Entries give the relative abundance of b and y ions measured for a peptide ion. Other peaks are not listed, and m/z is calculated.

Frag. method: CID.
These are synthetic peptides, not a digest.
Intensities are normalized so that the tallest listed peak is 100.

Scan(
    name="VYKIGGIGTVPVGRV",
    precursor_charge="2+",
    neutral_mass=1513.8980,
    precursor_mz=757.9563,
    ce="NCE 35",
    mz_array=np.array([263.139, 331.209, 391.234, 430.277, 504.318, 527.330, 543.321, 561.340, 562.843, 618.361, 626.398, 699.417, 708.422, 727.446, 731.445, 784.468, 788.466, 889.514, 897.552, 954.573, 988.583, 1011.595, 1124.679, 1184.704, 1252.774]),
    intensity_array=np.array([2, 4, 5, 2, 34, 64, 2, 8, 2, 11, 58, 9, 40, 13, 21, 69, 5, 7, 11, 26, 28, 100, 52, 4, 4]),
    assignment=["b2", "y3", "b3", "y4", "b4", "y5", "b11^2", "b5", "y12^2", "b6", "y6", "b14^2", "y14^2", "y7", "b7", "y8", "b8", "b9", "y9", "y10", "b10", "y11", "y12", "b12", "y13"]
)

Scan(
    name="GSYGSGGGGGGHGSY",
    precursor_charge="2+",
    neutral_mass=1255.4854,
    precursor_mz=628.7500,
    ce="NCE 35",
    mz_array=np.array([182.081, 269.113, 308.124, 326.135, 346.143, 365.146, 446.681, 452.178, 463.194, 466.186, 475.192, 494.697, 509.199, 520.215, 538.213, 556.723, 566.221, 577.237, 600.239, 634.258, 680.263, 691.279, 737.285, 748.301, 805.322, 892.354, 931.365, 949.376, 988.387, 1075.419, 1112.439]),
    intensity_array=np.array([4, 2, 4, 2, 2, 7, 4, 11, 5, 7, 6, 2, 5, 27, 34, 100, 3, 13, 6, 5, 3, 27, 1, 41, 71, 46, 17, 62, 4, 23, 4]),
    assignment=["y1", "y2", "b3", "y3", "y8^2", "b4", "y11^2", "b5", "y4", "b12^2", "y12^2", "b13^2", "b6", "y5", "b14^2", "y13^2", "b7", "y6", "y14^2", "y7", "b9", "y8", "b10", "y9", "y10", "y11", "b12", "y12", "b13", "b14", "y13"]
)

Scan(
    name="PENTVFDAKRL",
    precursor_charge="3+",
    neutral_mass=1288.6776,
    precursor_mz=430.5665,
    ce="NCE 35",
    mz_array=np.array([132.102, 208.653, 227.103, 244.171, 288.203, 301.685, 341.146, 375.219, 416.298, 424.753, 442.193, 475.277, 487.335, 501.748, 532.298, 541.262, 579.799, 596.820, 602.362, 688.330, 749.430, 803.357, 848.499]),
    intensity_array=np.array([3, 3, 19, 100, 12, 13, 14, 33, 37, 8, 19, 20, 22, 2, 78, 20, 28, 43, 40, 4, 36, 19, 3]),
    assignment=["y1", "y3^2", "b2", "y4^2", "y2", "y5^2", "b3", "y6^2", "y3", "y7^2", "b4", "y8^2", "y4", "b9^2", "y9^2", "b5", "b10^2", "y10^2", "y5", "b6", "y6", "b7", "y7"]
)

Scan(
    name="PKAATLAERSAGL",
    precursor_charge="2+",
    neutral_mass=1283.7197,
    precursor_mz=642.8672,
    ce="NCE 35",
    mz_array=np.array([226.155, 297.192, 368.229, 469.277, 469.775, 494.775, 503.294, 513.291, 530.293, 548.809, 577.320, 582.361, 594.341, 632.336, 653.398, 703.373, 782.441, 816.457, 917.505, 938.542, 988.542, 1059.579]),
    intensity_array=np.array([18, 14, 14, 18, 5, 9, 18, 18, 23, 95, 77, 32, 41, 23, 9, 59, 14, 41, 50, 9, 32, 100]),
    assignment=["b2", "b3", "b4", "b5", "b9^2", "y10^2", "y5", "b10^2", "y11^2", "b11^2", "b12^2", "b6", "y12^2", "y6", "b7", "y7", "b8", "y8", "y9", "b9", "y10", "y11"]
)

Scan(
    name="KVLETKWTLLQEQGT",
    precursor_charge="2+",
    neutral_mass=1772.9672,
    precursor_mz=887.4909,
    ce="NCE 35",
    mz_array=np.array([305.146, 341.255, 434.188, 443.263, 470.297, 562.247, 571.345, 606.871, 652.846, 670.900, 675.331, 699.440, 717.367, 735.422, 773.909, 788.415, 799.451, 823.443, 827.962, 986.567, 1075.542, 1099.651, 1203.637, 1212.735, 1304.684, 1340.794, 1433.727, 1469.836, 1546.811, 1645.880]),
    intensity_array=np.array([6, 3, 5, 6, 12, 21, 8, 2, 3, 10, 21, 37, 6, 19, 7, 18, 68, 5, 63, 43, 21, 66, 15, 100, 27, 55, 9, 25, 12, 5]),
    assignment=["y3", "b3", "y4", "b7^2", "b4", "y5", "b5", "b10^2", "y11^2", "b11^2", "y6", "b6", "y12^2", "b12^2", "y13^2", "y7", "b13^2", "y14^2", "b14^2", "b8", "y9", "b9", "y10", "b10", "y11", "b11", "y12", "b12", "y13", "y14"]
)

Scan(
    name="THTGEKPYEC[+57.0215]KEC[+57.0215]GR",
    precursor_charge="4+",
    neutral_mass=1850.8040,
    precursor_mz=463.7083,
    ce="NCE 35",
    mz_array=np.array([232.140, 239.114, 251.129, 261.110, 270.451, 325.158, 340.162, 392.171, 397.183, 400.171, 405.173, 442.869, 444.540, 457.722, 469.695, 487.554, 504.891, 521.214, 522.243, 526.226, 538.573, 540.898, 551.226, 559.905, 584.259, 599.753, 602.259, 649.309, 654.321, 663.800]),
    intensity_array=np.array([2, 23, 2, 2, 1, 1, 4, 6, 1, 45, 21, 5, 31, 7, 2, 1, 39, 11, 5, 6, 100, 1, 13, 3, 3, 52, 2, 1, 3, 5]),
    assignment=["y2", "b2", "b7^3", "y4^2", "y6^3", "y5^2", "b3", "y3", "b4", "y9^3", "y6^2", "y10^3", "b11^3", "b8^2", "y7^2", "b12^3", "y12^3", "y4", "b9^2", "b5", "y13^3", "b13^3", "y8^2", "b14^3", "y14^3", "y9^2", "b10^2", "y5", "b6", "y10^2"]
)

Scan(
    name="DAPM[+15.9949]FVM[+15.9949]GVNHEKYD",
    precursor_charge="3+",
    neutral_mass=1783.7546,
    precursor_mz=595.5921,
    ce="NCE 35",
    mz_array=np.array([481.222, 554.740, 578.228, 604.274, 677.808, 751.326, 799.853, 826.366]),
    intensity_array=np.array([8, 15, 23, 8, 38, 15, 100, 23]),
    assignment=["y8^2", "y9^2", "b5", "y10^2", "y11^2", "y12^2", "y13^2", "b14^2"]
)

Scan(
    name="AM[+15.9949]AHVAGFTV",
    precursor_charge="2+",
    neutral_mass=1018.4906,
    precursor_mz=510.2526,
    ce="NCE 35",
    mz_array=np.array([219.134, 366.202, 401.216, 423.224, 427.176, 451.713, 494.261, 526.244, 593.329, 597.281, 654.303, 801.371, 902.419]),
    intensity_array=np.array([29, 2, 4, 1, 2, 100, 4, 5, 1, 8, 5, 59, 17]),
    assignment=["y2", "y3", "y8^2", "y4", "b4", "b9^2", "y5", "b5", "y6", "b6", "b7", "b8", "b9"]
)

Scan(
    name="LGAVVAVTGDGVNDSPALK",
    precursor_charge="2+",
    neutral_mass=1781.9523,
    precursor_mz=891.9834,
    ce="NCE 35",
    mz_array=np.array([260.197, 331.234, 341.218, 428.287, 440.287, 508.256, 511.324, 515.319, 536.767, 587.291, 610.392, 630.346, 672.344, 711.440, 721.878, 744.389, 768.461, 771.412, 806.931, 835.441, 843.457, 883.488, 900.479, 940.510, 1015.505, 1039.578, 1072.527, 1153.621, 1173.575, 1268.648, 1272.643, 1343.680, 1355.680, 1442.749, 1452.733, 1523.770, 1636.854]),
    intensity_array=np.array([2, 5, 10, 24, 12, 3, 23, 17, 6, 14, 26, 19, 9, 20, 21, 45, 15, 7, 12, 15, 14, 42, 23, 9, 24, 38, 100, 12, 94, 12, 37, 33, 23, 16, 3, 7, 15]),
    assignment=["y2", "y3", "b4", "y4", "b5", "y10^2", "b6", "y5", "y11^2", "y12^2", "b7", "y6", "y14^2", "b8", "y15^2", "y7", "b9", "y16^2", "y17^2", "y18^2", "y8", "b10", "y9", "b11", "y10", "b12", "y11", "b13", "y12", "b14", "y13", "y14", "b15", "y15", "b16", "b17", "b18"]
)

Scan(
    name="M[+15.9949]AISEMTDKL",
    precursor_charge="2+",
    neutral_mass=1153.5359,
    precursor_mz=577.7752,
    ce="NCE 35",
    mz_array=np.array([219.080, 260.197, 304.160, 332.164, 375.224, 412.197, 419.196, 468.739, 476.271, 504.258, 512.228, 548.238, 607.312, 679.279, 736.355, 780.327, 823.387, 895.354, 936.471, 1007.508, 1023.449]),
    intensity_array=np.array([20, 5, 5, 44, 11, 3, 11, 4, 19, 3, 100, 8, 11, 12, 10, 8, 90, 24, 28, 2, 9]),
    assignment=["b2", "y2", "y5^2", "b3", "y3", "y7^2", "b4", "y8^2", "y4", "y9^2", "b9^2", "b5", "y5", "b6", "y6", "b7", "y7", "b8", "y8", "y9", "b9"]
)